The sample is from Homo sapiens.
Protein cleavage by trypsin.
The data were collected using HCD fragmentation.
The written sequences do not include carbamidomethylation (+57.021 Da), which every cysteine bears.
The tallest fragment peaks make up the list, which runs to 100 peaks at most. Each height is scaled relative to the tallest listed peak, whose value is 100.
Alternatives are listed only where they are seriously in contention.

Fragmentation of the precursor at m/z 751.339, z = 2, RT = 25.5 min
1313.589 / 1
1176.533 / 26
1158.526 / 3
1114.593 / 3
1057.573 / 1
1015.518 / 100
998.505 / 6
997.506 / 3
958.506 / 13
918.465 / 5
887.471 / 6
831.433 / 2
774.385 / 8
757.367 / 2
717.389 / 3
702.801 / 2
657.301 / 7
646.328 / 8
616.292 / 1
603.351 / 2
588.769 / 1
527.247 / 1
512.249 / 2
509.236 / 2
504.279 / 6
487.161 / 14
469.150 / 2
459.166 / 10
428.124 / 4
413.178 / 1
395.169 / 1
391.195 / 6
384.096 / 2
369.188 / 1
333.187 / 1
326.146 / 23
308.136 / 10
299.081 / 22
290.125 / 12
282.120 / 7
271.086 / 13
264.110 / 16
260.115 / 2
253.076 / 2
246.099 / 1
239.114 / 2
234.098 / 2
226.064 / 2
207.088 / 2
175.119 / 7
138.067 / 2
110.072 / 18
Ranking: {"STHCPSN(deam)NVISER": "85%", "STHCPSNN(deam)VISER": "5%", "STHCPSNNVISER at M+1": "5%"}
PTMs: deamidation on N7
Matched intensity: 28%
From protein: C3a anaphylatoxin chemotactic receptor (C3AR1, Q16581)
Location: 465-477
Neutral mass: 1500.663 Da
Peak annotations, taking the likeliest candidate: [(110.072, "Imm-H"), (175.119, "y1+"), (308.136, "b3-H2O+"), (326.146, "b3+"), (391.195, "y3+"), (504.279, "y4+"), (588.769, "y10++"), (603.351, "y5+"), (657.301, "y11++"), (717.389, "y6+"), (1158.526, "y10-H2O+"), (1176.533, "y10+"), (1313.589, "y11+")]